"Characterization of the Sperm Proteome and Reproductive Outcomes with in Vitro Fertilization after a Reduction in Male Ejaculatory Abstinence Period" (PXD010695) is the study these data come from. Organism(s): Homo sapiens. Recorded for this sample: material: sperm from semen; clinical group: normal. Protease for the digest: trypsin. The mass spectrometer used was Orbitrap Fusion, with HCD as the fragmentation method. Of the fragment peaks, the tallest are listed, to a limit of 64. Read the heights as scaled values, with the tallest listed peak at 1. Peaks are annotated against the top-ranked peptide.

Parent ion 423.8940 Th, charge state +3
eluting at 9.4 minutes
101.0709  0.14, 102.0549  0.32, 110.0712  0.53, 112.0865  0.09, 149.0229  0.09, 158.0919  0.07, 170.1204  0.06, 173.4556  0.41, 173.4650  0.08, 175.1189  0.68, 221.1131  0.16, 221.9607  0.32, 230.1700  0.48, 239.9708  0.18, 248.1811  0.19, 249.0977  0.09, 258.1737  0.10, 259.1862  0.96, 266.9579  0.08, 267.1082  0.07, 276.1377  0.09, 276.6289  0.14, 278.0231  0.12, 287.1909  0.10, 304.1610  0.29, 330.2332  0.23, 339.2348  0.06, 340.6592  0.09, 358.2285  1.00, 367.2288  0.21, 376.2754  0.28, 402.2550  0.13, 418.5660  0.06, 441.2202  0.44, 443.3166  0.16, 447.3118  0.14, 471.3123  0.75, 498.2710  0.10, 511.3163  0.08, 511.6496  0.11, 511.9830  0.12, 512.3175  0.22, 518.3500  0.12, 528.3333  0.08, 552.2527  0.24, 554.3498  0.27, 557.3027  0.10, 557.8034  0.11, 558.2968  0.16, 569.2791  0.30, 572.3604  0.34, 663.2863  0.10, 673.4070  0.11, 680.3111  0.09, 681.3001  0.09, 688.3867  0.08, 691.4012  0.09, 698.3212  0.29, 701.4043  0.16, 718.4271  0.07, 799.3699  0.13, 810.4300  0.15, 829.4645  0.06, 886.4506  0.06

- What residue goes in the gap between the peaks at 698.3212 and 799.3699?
  Taking the difference yields 101.0487, in agreement with threonine (T), residue mass 101.0477.

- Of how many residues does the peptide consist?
  Its length is 9 residues.

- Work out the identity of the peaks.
  175.1189 y1 +R, 304.1610 y2 +E, 441.2202 y3 +H, 221.1131 y3++, 569.2791 y4 +Q, 698.3212 y5 +E, 799.3699 y6 +T, 287.1909 b1 +[TMT6plex]-G, 358.2285 b2 +A, 471.3123 b3 +L, 572.3604 b4 +T, 701.4043 b5 +E, 829.4645 b6 +Q, 158.0919 y1-NH3, 552.2527 y4-NH3, 276.1377 y4-H2O++, 276.6289 y4-NH3++, 680.3111 y5-H2O, 681.3001 y5-NH3, 340.6592 y5-H2O++, 554.3498 b4-H2O, 330.2332 a2, 443.3166 a3, 673.4070 a5, 249.0977 int HE-H2O, 267.1082 int HE, 101.0709 immonium Q, 102.0549 immonium E, 110.0712 immonium H, 112.0865 immonium R-NH3, 230.1700 tag ion

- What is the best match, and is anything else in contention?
  [TMT6plex]-GALTEQHER
Confidence: 90%

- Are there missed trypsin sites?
  It has none.